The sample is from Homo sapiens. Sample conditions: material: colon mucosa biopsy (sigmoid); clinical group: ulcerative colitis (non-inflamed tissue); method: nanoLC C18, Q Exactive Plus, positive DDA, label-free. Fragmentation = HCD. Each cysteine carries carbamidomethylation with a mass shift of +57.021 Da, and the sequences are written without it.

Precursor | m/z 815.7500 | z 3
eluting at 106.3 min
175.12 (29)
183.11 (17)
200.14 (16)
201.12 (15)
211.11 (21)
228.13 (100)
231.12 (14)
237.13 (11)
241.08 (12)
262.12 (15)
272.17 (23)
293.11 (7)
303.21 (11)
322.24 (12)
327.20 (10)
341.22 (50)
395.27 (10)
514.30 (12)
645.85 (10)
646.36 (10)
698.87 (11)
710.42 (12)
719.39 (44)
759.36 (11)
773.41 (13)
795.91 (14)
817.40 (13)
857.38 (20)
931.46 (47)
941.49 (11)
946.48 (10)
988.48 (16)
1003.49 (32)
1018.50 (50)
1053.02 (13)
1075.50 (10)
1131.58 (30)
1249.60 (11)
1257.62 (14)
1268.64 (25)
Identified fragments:
175.12 → y1
272.17 → y2
719.39 → y6
931.46 → y8
1018.50 → y9
1131.58 → y10
1268.64 → y11
698.87 → y12^2
1003.49 → y17^2
1053.02 → y18^2
228.13 → b2
341.22 → b3
211.11 → b2-NH3
200.14 → a2
183.11 → internal LS-H2O
201.12 → internal LS
293.11 → internal YE
327.20 → internal NLV
Hits:
  LNLVYETTDKHLSPDGQYVPR (99%)
Chemical formula: C109H169N29O35
Calculated mass: 2444.2336 Da
Error: -2.2 ppm
Intensity explained: 67%
Backbone bonds with an ion: 11 of 20
From protein: Anterior gradient protein 2 homolog (AGR2, O95994)
Residues: 107-127
Species: Homo sapiens
Measured neutral mass: 2444.228 Da